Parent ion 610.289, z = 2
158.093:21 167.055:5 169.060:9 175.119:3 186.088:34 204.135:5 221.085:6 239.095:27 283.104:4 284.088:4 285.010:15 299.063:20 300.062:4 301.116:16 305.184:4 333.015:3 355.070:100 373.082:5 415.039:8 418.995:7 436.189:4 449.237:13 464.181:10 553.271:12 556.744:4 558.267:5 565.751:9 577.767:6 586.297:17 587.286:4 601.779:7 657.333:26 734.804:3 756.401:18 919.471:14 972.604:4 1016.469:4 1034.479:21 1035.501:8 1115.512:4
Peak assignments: 204.135: y2 +GK; 305.184: y3 +T; 449.237: y5 +GS; 586.297: y6 +H; 657.333: y7 +A; 756.401: y8 +V; 919.471: y9 +Y; 553.271: y11 2+ +AD; 186.088: b2 +NA; 301.116: b3 +D; 464.181: b4 +Y; 169.060: b2-NH3; 283.104: b3-H2O; 284.088: b3-NH3; 158.093: a2; 601.779: parent-NH3 2+
ID: NADYVAHGSTGK, 99%
Modified residues: none
Theoretical neutral mass: 1218.5629 Da
Share of listed intensity explained: 44%
Bond coverage: 9 of 11
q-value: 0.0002
Organism: Aquifex aeolicus
Measured neutral mass: 1218.563 Da

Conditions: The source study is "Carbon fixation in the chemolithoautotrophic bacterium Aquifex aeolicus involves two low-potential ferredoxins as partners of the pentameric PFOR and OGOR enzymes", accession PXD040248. The sample was sourced from Aquifex aeolicus. Sample conditions: strain: VF5; material: cells; medium: SME mineral medium with thiosulfate under H2/CO2; time: late exponential phase; extract: total protein extract (5% SDS), S-Trap digestion. Cleavage enzyme: trypsin. MS instrument: Q Exactive | fragmentation: HCD.